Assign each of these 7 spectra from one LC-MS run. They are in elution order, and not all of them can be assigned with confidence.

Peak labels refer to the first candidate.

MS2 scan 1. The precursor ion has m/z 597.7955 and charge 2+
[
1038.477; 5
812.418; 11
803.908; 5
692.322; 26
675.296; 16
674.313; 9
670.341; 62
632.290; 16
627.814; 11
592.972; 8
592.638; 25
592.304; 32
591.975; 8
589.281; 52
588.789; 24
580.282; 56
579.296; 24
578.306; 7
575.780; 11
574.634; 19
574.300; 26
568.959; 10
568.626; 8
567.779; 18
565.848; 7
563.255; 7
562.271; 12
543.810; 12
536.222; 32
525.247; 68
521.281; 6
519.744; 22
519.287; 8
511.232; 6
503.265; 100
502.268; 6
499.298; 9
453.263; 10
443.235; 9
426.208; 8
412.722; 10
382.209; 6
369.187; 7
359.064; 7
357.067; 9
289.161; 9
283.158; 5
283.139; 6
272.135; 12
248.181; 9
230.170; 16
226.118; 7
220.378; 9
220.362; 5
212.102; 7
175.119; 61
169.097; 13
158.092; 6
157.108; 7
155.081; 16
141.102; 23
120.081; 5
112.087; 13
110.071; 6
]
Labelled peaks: nothing assigned
Sequence: unknown
Precursor neutral mass: 1193.576 Da

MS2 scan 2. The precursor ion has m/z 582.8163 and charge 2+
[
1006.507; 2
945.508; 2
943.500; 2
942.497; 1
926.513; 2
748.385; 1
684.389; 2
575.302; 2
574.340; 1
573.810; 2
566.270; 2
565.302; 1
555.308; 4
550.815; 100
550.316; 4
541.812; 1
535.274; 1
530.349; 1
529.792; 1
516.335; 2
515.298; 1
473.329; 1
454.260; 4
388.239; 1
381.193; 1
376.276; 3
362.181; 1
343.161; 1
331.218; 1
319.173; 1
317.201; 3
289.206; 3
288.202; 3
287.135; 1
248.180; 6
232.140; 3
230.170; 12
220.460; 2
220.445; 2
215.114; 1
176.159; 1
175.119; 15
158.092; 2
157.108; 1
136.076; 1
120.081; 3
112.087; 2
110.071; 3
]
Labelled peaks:
  550.815 precursor-CH4SO++
  175.119 y1+
  230.170 intact tag
  317.201 b1+
  289.206 a1+
  158.092 y1-NH3+
  926.513 b7-CH4SO+
  112.087 immonium R-NH3
  684.389 b5-CH4SO+
  573.810 precursor-H2O++
  535.274 b3+
  748.385 b5+
  287.135 y2-NH3+
  388.239 b2+
  157.108 y1-H2O+
Sequence: (tmt)-SAM(ox)VNLER
Assignment confidence: more likely than not, 80%
Alternative assignments: none found
Precursor neutral mass: 1163.618 Da

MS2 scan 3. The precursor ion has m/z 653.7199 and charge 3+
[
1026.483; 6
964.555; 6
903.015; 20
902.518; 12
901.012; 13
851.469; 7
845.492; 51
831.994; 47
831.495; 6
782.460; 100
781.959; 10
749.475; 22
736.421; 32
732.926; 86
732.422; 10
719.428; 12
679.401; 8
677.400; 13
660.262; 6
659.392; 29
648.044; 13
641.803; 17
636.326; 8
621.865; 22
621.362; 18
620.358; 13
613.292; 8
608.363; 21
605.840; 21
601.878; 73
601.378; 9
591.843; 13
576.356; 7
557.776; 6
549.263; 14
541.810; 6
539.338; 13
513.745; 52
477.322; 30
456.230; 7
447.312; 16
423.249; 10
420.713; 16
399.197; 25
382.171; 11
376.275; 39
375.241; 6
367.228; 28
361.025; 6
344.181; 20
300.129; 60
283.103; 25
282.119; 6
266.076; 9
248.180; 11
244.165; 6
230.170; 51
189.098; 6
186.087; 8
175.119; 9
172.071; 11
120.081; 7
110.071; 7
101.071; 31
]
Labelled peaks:
  230.170 intact tag
  376.275 y1+
  101.071 immonium Q
  749.475 y4+
  605.840 b9++
  648.044 precursor-NH3+++
  539.338 y2+
  541.810 b8++
  375.241 y4++
Sequence: (tmt)-VTRPVGENQPLYK(tmt)
Assignment confidence: about even, 55%
Alternative assignments: none found
Precursor neutral mass: 1958.138 Da
Likely co-fragmented peptide: (tmt)-HPGDFGADAQGAMTK(tmt)/3 at m/z 654.34, with y2+ 477.322, y3+ 608.363, b4+ 636.326, y4+ 679.401, y5+ 736.421, b8+ 1026.483

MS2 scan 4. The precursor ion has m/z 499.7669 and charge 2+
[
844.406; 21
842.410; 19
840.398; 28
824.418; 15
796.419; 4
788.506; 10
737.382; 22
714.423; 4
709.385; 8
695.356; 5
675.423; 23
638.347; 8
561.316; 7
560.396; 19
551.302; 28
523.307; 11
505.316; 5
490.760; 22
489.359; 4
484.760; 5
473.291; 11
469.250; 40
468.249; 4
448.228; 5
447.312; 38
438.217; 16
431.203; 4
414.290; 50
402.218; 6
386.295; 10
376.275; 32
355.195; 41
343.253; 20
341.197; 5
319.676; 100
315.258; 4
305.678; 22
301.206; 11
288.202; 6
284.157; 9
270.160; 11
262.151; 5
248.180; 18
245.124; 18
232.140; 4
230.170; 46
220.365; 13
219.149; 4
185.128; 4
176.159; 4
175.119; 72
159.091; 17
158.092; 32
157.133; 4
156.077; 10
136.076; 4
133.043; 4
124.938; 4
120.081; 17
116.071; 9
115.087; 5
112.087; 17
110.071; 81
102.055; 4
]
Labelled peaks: nothing assigned
Sequence: not identified
Precursor neutral mass: 997.519 Da

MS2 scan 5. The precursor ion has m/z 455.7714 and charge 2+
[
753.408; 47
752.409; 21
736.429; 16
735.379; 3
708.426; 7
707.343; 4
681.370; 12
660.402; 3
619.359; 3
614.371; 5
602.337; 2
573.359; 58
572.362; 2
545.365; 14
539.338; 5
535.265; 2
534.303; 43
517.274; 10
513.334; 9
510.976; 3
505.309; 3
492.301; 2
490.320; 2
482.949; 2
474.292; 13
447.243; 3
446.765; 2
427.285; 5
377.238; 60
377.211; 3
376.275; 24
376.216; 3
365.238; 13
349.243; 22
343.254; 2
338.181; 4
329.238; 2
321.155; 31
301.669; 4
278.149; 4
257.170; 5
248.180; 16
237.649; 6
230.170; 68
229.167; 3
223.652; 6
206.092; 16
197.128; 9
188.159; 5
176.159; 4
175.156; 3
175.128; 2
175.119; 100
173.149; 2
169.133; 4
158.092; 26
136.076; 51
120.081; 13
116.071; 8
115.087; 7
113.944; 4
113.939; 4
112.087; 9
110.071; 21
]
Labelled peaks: nothing assigned
Sequence: unidentified
Precursor neutral mass: 909.528 Da

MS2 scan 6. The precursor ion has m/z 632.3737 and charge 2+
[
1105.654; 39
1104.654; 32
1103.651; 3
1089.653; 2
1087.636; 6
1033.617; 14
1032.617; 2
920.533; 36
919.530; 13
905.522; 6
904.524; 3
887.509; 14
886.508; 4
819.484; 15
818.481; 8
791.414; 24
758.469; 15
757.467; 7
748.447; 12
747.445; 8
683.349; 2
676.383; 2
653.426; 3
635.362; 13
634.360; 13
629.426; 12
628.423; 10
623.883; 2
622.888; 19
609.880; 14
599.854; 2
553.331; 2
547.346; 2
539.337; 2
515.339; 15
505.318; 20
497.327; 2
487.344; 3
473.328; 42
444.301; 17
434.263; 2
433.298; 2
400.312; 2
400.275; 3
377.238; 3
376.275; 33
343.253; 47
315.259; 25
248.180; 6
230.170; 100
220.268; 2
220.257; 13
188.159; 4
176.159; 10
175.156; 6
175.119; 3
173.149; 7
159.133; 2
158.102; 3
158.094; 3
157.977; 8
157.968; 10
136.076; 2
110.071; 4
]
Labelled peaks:
  230.170 intact tag
  473.328 y2+
  376.275 y1+
  791.414 b5+
  887.509 y6+
  377.238 b1+
  676.383 b4+
  434.263 b2+
  547.346 b3+
Sequence: (tmt)-FGLEDPK(tmt)
Assignment confidence: highly likely, 85%
Alternative assignments: none found
Modifications: a TMT 6/10/11-plex tag on the N-terminus and a TMT 6/10/11-plex tag on K7; Chemical formula: C53[13C]8H96N10[15N]2O16; Precursor error: +4.1 ppm; Backbone bonds with an ion: 6 of 6; Precursor neutral mass: 1262.733 Da

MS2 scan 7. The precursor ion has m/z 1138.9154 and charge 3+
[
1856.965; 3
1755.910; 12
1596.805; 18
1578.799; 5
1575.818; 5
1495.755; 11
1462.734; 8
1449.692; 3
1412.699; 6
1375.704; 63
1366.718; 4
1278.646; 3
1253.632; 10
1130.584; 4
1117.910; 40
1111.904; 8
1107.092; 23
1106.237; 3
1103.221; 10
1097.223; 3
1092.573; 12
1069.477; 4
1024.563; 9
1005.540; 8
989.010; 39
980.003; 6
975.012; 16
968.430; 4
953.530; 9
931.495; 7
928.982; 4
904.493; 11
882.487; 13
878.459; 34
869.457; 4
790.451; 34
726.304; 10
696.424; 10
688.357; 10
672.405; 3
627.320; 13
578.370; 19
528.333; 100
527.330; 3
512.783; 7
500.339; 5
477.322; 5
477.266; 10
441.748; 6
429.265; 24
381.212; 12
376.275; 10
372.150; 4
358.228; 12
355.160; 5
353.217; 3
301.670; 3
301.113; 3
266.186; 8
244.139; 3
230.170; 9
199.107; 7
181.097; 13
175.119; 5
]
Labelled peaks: nothing assigned
Sequence: not identified
Precursor neutral mass: 3413.724 Da

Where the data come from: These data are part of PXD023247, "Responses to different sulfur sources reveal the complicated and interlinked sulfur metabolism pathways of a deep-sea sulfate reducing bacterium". The sample was taken from Oceanidesulfovibrio marinus. Recorded for this sample: run type: fraction series; strain: CS1; material: cells. The enzyme used for digestion was trypsin. Fragmentation was carried out by HCD, with Q Exactive Plus as the instrument.